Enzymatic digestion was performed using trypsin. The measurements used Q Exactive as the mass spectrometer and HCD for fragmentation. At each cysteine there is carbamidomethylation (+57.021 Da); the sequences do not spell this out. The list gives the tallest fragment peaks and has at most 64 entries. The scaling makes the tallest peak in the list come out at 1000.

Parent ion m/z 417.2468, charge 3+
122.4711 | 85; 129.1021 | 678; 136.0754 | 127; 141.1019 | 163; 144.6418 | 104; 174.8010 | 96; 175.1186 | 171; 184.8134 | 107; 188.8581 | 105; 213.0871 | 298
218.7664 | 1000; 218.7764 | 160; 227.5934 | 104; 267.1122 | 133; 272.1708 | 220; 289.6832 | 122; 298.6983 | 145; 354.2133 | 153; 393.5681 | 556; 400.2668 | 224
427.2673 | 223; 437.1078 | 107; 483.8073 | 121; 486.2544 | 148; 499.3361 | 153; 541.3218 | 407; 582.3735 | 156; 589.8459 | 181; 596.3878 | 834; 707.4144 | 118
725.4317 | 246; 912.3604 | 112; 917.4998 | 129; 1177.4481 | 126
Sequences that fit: {"APDLKEPVKPR": "99%"}
Modified residues: none | Molecular formula: C56H96N16O16 | Error: -0.4 ppm | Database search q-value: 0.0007 | Measured neutral mass: 1248.719 Da | Order not shown by the fragments: none
Peak labels: 141.1019: a2; 175.1186: y1; 213.0871: internal PD; 272.1708: y2; 298.6983: y5++; 354.2133: y6-H2O++; 393.5681: y10+++; 400.2668: y3; 427.2673: y7++; 483.8073: y8++; 486.2544: internal DLKE; 499.3361: y4; 541.3218: y9++; 589.8459: y10++; 596.3878: y5; 707.4144: y6-H2O; 725.4317: y6